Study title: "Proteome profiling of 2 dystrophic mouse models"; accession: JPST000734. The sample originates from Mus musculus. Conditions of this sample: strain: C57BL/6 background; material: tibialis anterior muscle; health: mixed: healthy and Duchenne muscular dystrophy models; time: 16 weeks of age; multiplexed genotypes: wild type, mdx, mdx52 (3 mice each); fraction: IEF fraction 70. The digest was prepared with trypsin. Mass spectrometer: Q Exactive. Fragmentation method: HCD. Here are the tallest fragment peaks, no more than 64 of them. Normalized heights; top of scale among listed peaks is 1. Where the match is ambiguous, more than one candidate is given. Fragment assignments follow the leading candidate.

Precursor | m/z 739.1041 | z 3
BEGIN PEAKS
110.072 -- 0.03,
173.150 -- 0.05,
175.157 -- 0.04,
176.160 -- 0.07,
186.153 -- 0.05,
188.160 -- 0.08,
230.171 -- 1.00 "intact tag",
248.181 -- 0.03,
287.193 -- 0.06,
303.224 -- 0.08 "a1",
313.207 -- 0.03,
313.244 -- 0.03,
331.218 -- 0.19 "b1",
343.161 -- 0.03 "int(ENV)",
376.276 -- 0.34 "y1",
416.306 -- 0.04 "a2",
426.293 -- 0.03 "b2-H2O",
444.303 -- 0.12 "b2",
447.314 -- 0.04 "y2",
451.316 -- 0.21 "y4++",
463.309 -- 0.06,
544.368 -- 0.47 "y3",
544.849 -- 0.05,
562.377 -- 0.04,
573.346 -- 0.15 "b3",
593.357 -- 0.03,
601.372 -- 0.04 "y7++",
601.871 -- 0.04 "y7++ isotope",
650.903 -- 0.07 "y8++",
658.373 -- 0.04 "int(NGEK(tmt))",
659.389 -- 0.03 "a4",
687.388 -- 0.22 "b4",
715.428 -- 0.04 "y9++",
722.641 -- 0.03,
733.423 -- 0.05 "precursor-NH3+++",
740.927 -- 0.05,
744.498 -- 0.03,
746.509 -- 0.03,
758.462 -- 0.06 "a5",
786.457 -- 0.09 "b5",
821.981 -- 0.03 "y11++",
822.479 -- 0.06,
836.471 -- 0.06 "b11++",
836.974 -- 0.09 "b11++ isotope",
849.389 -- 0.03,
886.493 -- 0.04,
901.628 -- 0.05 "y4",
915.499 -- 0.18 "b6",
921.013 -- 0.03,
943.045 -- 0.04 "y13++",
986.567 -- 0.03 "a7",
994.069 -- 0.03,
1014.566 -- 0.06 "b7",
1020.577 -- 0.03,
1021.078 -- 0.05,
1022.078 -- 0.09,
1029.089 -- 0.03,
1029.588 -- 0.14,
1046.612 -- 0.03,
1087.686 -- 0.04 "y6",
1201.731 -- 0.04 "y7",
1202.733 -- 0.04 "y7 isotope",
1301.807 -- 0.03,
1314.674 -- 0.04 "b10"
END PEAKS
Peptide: (tmt)-TLENVEVNGEK(tmt)PAK(tmt) (0.99)
Mods: a TMT 6/10/11-plex tag on the N-terminus, a TMT 6/10/11-plex tag on K11 and a TMT 6/10/11-plex tag on K14; Error: +3.4 ppm; Organism: Mus musculus; Precursor neutral mass: 2214.290 Da; Order not fixed by the main ion series: G9-E10